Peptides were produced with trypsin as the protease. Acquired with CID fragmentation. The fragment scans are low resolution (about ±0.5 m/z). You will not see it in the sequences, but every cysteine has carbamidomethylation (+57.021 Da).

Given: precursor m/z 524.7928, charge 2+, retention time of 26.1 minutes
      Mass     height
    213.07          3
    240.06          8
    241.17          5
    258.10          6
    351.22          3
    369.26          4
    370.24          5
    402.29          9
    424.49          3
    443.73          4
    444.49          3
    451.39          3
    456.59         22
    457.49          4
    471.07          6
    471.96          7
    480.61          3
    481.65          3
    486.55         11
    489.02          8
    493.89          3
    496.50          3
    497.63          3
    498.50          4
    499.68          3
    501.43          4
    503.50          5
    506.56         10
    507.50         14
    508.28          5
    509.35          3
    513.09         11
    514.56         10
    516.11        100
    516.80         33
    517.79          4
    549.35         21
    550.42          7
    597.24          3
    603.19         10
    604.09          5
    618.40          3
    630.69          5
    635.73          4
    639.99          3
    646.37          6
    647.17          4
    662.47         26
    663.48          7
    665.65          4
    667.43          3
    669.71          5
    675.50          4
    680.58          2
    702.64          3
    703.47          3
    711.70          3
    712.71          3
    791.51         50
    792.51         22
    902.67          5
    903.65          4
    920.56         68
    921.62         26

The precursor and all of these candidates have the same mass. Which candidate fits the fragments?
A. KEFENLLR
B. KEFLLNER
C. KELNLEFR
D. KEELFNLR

Option D. b and y ion matches: 3 for A, 3 for B, 4 for C and 7 for D.

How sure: 99%
Marked peaks: {"516.11": "parent-H2O++", "920.56": "y(7)", "791.51": "y(6)", "662.47": "y(5)", "921.62": "y(7) M+1", "792.51": "y(6) M+1", "549.35": "y(4)", "402.29": "y(3)", "663.48": "y(5) M+1", "550.42": "y(4) M+1", "370.24": "b(3)-NH3", "369.26": "b(3)-H2O"}